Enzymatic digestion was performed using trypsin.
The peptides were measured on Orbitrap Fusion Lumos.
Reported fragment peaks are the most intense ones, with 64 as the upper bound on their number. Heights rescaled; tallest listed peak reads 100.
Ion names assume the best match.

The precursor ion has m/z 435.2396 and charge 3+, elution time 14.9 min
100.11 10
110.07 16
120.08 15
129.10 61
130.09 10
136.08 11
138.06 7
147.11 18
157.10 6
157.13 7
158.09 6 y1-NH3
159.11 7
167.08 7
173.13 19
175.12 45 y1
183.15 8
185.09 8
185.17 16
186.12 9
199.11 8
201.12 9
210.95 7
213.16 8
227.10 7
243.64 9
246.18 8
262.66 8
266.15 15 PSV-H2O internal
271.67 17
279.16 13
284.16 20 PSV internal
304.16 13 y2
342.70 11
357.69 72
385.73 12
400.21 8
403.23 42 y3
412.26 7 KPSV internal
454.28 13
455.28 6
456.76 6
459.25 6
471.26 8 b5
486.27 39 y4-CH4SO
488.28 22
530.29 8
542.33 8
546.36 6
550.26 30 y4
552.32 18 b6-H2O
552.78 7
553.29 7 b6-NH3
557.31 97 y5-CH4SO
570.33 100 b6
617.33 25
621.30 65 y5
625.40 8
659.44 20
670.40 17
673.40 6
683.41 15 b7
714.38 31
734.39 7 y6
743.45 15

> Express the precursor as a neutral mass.
Using (m/z − 1.00728) × 3, the mass is 1302.697 Da.

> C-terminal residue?
Arginine (R)

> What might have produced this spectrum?
1. TGKPSVIAM(ox)VER | near certain

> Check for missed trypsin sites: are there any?
It has none.

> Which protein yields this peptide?
Uncharacterized protein (VC_1492, Q9KRZ1), residues 1414 to 1425.

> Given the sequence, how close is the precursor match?
The calculated m/z comes out at 435.2395, for an error of +0.3 ppm.